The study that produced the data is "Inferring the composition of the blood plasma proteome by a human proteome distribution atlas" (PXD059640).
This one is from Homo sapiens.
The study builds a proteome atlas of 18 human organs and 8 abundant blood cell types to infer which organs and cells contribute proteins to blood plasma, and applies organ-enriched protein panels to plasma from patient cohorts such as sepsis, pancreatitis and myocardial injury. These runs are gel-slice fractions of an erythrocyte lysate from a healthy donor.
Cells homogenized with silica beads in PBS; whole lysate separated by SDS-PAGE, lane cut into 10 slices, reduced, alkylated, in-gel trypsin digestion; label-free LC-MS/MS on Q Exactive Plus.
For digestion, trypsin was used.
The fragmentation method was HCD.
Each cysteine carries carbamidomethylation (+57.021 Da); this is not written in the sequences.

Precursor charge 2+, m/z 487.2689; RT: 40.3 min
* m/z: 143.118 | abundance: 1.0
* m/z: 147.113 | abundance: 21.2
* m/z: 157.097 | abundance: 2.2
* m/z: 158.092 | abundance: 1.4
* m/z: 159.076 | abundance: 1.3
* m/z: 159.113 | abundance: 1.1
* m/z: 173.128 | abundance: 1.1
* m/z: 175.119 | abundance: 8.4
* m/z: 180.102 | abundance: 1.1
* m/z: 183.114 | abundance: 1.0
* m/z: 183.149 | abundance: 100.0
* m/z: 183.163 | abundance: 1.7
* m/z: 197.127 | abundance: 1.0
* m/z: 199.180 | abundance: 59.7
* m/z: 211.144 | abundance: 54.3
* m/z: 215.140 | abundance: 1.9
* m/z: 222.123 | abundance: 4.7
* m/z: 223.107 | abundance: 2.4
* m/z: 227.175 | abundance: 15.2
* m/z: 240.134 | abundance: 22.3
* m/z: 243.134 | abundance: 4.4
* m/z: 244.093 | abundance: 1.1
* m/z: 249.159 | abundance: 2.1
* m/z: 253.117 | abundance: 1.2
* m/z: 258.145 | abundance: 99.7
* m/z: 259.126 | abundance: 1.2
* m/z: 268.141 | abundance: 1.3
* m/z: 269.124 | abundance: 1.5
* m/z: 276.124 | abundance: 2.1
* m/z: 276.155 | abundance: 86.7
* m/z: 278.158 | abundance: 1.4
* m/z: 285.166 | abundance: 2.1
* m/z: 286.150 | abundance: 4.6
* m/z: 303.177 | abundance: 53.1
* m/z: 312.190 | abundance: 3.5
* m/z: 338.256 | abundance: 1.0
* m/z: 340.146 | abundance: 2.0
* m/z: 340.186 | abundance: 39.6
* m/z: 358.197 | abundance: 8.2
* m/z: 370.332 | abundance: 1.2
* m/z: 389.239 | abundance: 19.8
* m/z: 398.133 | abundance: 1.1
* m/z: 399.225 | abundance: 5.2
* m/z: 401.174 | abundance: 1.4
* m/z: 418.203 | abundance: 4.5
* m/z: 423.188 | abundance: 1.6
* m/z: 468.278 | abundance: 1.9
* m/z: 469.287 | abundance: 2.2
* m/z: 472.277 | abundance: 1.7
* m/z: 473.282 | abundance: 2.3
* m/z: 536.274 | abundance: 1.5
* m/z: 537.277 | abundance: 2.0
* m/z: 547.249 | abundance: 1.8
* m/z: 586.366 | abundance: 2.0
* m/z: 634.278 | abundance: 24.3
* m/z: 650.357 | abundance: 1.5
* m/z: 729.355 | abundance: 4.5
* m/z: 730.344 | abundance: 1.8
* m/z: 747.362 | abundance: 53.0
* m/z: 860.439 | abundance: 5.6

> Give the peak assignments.
175.119 -> y1 +R; 303.177 -> y2 +Q; 418.203 -> y3 +D; 547.249 -> y4 +E; 634.278 -> y5 +S; 747.362 -> y6 +L; 860.439 -> y7 +I; 227.175 -> b2 +LI; 158.092 -> y1-17; 285.166 -> y2-18; 286.150 -> y2-17; 401.174 -> y3-17; 729.355 -> y6-18; 730.344 -> y6-17; 199.180 -> a2

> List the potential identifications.
LILSEDQR
Conf.: 0.99
Not ruled out: nothing close

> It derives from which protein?
Erythroid membrane-associated protein (ERMAP, Q96PL5), residues 251 to 258.

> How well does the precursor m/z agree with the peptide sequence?
The m/z should be 487.2693 in theory, so the error is -0.8 ppm.

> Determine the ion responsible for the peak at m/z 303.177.
The m/z 303.177 peak is y2, meaning the last 2 residues (QR), charge 1+.

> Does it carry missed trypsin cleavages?
None present.